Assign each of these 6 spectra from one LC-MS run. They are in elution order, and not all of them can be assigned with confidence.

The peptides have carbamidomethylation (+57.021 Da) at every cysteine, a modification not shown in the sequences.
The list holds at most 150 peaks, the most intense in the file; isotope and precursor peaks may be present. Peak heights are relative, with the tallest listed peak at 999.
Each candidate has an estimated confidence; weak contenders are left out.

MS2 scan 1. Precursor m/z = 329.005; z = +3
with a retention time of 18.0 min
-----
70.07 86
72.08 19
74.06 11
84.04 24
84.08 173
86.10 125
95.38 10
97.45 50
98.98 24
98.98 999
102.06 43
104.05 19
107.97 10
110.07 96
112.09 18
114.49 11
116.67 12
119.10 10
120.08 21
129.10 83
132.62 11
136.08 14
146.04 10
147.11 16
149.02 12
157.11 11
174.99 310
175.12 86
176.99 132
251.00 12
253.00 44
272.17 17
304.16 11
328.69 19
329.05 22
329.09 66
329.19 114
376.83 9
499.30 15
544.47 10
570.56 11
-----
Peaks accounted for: no assignments
Candidate: no reliable match

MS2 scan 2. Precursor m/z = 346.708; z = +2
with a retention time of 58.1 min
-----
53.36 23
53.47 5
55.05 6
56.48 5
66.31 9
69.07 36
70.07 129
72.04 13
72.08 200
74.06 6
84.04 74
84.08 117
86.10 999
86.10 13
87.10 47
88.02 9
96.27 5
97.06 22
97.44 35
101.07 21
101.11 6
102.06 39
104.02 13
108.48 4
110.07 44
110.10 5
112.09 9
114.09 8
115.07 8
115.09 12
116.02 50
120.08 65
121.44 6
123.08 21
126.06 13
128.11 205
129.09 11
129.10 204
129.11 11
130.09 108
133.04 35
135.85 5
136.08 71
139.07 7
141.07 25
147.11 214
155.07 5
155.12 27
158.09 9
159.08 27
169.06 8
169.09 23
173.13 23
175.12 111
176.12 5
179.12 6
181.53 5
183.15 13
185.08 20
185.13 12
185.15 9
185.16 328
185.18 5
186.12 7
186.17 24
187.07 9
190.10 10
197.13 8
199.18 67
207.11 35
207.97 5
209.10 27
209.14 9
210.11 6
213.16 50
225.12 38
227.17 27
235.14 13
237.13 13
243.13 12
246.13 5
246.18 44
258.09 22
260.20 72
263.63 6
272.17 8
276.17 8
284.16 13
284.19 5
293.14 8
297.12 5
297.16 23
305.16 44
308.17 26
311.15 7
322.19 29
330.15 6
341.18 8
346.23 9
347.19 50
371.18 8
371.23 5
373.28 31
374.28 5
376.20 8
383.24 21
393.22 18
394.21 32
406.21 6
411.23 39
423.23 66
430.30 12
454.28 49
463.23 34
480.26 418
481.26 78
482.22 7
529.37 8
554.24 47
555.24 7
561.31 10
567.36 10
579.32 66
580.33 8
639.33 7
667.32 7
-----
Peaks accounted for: no assignments
Candidate: unassigned

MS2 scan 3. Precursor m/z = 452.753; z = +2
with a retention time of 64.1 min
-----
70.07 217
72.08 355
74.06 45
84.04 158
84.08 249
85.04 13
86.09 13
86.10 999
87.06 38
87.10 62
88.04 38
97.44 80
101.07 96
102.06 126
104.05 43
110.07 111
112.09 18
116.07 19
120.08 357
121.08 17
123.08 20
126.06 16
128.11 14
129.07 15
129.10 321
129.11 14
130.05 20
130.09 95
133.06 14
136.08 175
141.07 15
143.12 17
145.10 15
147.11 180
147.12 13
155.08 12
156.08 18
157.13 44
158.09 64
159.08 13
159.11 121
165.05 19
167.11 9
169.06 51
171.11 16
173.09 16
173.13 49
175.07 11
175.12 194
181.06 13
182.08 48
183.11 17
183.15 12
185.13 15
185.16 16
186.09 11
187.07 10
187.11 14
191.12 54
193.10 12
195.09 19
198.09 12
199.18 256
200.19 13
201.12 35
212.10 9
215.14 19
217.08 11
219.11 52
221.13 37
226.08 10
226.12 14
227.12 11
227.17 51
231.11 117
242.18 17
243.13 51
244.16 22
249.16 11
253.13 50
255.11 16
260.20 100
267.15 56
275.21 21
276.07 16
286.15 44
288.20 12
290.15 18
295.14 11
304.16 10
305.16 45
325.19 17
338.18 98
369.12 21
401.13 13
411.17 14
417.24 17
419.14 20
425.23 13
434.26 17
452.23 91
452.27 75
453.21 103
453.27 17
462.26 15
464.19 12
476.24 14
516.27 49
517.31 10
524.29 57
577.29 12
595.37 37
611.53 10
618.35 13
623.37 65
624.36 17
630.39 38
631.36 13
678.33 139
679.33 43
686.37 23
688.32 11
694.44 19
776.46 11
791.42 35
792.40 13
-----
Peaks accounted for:
T immonium 74.06
K-NH3 immonium 84.08
L/I immonium 86.10
L/I immonium isotope 87.10
D immonium 88.04
y1-H2O 129.10
y1-NH3 130.09
y1 147.11
a2 199.18
a2 isotope 200.19
b2 227.17
y2-H2O 242.18
y2 260.20
internal-TDSD 419.14
y4 462.26
y6 678.33
y6 isotope 679.33
y7 791.42
Candidate: LLTDSDLK
Reliability: fairly high
Theoretical neutral mass: 903.4913 Da
Matched intensity: 37%
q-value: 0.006
From protein: Protein PALS2 (Pals2, Q9JLB0)

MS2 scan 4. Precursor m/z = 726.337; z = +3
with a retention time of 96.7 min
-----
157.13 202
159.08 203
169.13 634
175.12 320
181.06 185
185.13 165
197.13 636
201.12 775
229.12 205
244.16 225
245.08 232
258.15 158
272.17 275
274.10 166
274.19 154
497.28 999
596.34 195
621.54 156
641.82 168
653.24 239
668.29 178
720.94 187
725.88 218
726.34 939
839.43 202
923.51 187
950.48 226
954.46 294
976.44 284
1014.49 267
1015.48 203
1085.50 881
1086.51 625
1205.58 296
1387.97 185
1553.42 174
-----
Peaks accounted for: no assignments
Candidate: none found

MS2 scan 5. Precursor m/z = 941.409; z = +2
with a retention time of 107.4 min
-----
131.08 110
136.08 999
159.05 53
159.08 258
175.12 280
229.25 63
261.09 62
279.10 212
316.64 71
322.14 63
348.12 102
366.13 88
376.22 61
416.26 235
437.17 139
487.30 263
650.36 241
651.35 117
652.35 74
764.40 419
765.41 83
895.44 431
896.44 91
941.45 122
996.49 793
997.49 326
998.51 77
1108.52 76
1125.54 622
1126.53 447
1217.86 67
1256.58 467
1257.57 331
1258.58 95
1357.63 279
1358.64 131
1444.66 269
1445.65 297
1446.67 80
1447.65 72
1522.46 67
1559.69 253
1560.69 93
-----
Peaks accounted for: no assignments
Candidate: no peptide assigned

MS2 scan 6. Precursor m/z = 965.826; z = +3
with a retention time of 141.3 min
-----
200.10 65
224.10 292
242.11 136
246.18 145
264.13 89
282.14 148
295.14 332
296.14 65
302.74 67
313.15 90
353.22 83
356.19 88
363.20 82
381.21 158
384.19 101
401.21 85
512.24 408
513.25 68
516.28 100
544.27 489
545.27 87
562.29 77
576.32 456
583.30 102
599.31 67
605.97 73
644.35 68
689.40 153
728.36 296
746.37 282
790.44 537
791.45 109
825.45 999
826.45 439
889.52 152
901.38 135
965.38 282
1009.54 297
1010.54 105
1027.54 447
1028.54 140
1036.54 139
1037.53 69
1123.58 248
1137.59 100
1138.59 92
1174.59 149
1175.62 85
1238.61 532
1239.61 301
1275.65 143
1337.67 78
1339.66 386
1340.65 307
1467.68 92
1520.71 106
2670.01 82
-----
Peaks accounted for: no assignments
Candidate: no peptide assigned

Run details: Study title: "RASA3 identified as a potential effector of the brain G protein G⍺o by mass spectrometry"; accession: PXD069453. Source species: Mus musculus. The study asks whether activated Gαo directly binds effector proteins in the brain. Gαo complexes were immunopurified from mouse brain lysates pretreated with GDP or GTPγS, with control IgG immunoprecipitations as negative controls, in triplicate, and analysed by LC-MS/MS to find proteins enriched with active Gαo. Experimental condition: material: whole brain lysate immunoprecipitate; treatment: control IgG IP; extract: gel plug in-gel tryptic digest. Proteins were digested with trypsin. Note that the data were acquired on Q Exactive Plus with HCD fragmentation.